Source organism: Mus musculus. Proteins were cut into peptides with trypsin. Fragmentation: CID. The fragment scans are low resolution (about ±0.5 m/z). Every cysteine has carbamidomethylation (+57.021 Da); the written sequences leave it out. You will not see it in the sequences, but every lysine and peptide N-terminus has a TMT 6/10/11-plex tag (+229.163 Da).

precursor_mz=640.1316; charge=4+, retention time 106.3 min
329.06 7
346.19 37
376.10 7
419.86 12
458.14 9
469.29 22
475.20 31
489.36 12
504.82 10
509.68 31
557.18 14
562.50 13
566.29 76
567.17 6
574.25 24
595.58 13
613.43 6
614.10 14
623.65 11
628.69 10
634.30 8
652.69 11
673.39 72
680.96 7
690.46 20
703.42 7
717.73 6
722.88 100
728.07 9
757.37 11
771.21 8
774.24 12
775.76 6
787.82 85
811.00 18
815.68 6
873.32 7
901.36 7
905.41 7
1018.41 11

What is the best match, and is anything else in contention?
{"ILHGGMVAQQGLLHVGDIIK": "near certain"}

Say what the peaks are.
- 574.25: y14 3+
- 469.29: b7 2+
- 690.46: b18 3+ or b5-NH3
- 811.00: y13 2+
- 562.50: y8 2+ or b14 3+
- 595.58: b15 3+
- 419.86: b6 2+
- 489.36: y2
- 774.24: b13 2+ or y5
- 757.37: y5-NH3
- 504.82: b8 2+
- 376.10: y1
- 775.76: y12 2+

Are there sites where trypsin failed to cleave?
Count: 0.

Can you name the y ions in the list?
y1, y2, y12, y13 and y14.